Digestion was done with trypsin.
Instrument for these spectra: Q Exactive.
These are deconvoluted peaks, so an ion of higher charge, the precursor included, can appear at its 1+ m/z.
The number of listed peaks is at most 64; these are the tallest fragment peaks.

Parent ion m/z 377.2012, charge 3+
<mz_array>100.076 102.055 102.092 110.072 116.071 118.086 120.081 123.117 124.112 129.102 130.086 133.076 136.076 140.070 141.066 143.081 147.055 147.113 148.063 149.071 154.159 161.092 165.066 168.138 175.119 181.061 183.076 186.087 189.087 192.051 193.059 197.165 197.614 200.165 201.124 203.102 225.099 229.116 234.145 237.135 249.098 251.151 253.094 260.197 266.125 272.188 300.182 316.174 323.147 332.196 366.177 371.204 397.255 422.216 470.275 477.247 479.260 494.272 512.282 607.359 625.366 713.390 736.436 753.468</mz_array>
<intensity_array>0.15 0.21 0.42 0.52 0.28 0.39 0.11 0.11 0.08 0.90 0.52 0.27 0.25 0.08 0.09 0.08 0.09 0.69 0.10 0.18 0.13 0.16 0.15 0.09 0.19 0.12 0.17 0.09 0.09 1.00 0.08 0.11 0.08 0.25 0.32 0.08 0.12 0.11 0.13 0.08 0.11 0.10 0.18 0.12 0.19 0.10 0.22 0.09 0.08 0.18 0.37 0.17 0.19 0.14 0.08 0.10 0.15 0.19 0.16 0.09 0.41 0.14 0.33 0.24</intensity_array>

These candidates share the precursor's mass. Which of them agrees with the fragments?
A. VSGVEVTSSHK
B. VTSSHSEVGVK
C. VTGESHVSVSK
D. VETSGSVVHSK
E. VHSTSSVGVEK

D, namely VETSGSVVHSK. Ion matches (b and y): 2 for A, 2 for B, 3 for C, 6 for D and 2 for E.

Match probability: 98%
Matched peaks:
- 102.055: imm E
- 110.072: imm H
- 129.102: y(1)-H2O
- 130.086: y(1)-NH3
- 147.113: y(1)
- 201.124: a(2)
- 229.116: b(2)
- 234.145: y(2)
- 371.204: y(3)
- 470.275: y(4)
- 713.390: y(7)